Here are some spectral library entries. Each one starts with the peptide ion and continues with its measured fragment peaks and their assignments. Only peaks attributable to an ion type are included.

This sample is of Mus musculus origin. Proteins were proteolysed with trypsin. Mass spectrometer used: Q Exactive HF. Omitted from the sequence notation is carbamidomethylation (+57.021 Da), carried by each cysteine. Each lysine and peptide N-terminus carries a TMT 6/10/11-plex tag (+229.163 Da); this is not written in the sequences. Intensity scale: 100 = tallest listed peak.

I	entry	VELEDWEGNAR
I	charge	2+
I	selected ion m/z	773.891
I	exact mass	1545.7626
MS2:
102.056 = 6 "imm(E)" / 158.093 = 8 "y1-NH3" / 159.092 = 13 "imm(W)" / 175.119 = 21 "y1" / 230.171 = 100 "intact tag" / 301.244 = 8 "a1" / 329.239 = 9 "b1" / 417.221 = 13 "y4"
430.287 = 4 "a2" / 458.282 = 14 "b2" / 571.367 = 4 "b3" / 700.410 = 5 "b4" / 732.344 = 21 "y6" / 815.438 = 21 "b5" / 1218.541 = 4 "y10"
$$$$
Conf.: near certain, 99%